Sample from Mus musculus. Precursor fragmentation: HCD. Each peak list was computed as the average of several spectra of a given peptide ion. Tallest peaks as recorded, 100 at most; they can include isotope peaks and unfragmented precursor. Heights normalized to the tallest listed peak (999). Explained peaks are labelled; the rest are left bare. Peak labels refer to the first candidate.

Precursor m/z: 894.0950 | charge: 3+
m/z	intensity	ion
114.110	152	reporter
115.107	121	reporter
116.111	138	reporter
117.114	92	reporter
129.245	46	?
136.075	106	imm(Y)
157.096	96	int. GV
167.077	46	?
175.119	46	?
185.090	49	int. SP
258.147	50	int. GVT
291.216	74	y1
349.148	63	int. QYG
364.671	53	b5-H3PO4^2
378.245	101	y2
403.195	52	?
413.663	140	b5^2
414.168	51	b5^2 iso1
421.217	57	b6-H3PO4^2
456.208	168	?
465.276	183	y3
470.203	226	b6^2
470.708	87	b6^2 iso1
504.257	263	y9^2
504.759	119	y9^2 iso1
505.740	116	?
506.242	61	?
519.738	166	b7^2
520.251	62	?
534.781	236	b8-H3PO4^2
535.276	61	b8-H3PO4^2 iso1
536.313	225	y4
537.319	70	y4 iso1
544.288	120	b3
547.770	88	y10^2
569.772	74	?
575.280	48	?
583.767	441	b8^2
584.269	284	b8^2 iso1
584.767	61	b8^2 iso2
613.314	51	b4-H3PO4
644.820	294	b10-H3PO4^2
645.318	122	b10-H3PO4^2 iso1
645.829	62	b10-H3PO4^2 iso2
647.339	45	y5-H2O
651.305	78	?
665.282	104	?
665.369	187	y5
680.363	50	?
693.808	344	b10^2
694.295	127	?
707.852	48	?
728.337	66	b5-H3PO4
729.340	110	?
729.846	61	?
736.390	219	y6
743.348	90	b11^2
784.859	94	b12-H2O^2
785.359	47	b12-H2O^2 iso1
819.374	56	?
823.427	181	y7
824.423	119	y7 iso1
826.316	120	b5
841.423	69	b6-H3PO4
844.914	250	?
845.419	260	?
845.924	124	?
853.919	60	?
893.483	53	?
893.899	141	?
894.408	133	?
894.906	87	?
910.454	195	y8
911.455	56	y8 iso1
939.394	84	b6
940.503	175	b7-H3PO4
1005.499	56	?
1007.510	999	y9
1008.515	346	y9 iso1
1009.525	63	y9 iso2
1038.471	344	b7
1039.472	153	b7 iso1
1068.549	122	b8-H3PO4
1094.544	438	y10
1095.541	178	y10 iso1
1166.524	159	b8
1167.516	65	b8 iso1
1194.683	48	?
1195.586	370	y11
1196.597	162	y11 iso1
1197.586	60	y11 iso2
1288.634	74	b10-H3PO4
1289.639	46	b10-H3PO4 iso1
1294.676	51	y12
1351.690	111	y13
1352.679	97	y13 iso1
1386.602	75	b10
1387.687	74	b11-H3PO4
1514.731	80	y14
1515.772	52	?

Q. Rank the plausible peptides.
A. [iTRAQ4plex]-RQDS[Phospho]DLVQYGVTSPSSAEASSK[iTRAQ4plex] (near certain, 99%)

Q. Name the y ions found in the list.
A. y1, y2, y3, y4, y5, y6, y7, y8, y9, y10, y11, y12, y13 and y14.

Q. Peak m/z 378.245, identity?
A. The annotation at m/z 378.245 is y2, which stands for the last 2 residues (SK), charge 1+.

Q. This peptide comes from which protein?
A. Chromobox protein homolog 8 (Cbx8, Q9QXV1), residues 226 to 247.